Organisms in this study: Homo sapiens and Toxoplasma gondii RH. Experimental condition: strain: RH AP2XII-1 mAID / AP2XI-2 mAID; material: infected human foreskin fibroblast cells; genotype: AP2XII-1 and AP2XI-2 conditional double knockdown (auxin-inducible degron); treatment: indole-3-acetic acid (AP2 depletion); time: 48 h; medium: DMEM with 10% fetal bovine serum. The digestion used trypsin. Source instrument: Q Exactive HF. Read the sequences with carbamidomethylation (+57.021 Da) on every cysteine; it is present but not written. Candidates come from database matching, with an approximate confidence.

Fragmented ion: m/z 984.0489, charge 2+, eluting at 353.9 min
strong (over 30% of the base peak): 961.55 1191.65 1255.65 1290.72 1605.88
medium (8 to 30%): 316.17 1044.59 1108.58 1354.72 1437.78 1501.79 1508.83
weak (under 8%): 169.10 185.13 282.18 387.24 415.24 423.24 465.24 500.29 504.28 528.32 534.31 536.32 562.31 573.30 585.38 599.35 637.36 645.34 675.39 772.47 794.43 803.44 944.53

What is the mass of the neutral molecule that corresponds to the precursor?
1966.083 Da = 2 × (m/z − 1.00728).

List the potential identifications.
IALPAFVFM(+15.99)PNLTIFTR
Match probability: 0.99
Next best: none found

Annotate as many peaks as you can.
185.13 [b2], 282.18 [ALP internal], 316.17 [PAF internal], 415.24 [PAFV internal], 423.24 [y3], 536.32 [y4], 562.31 [PAFVF internal], 637.36 [y5], 944.53 [y8-17], 961.55 [y8], 1044.59 [y9-64], 1108.58 [y9], 1191.65 [y10-64], 1255.65 [y10], 1290.72 [y11-64], 1354.72 [y11], 1437.78 [y12-64], 1501.79 [y12], 1508.83 [y13-64], 1605.88 [y14-64]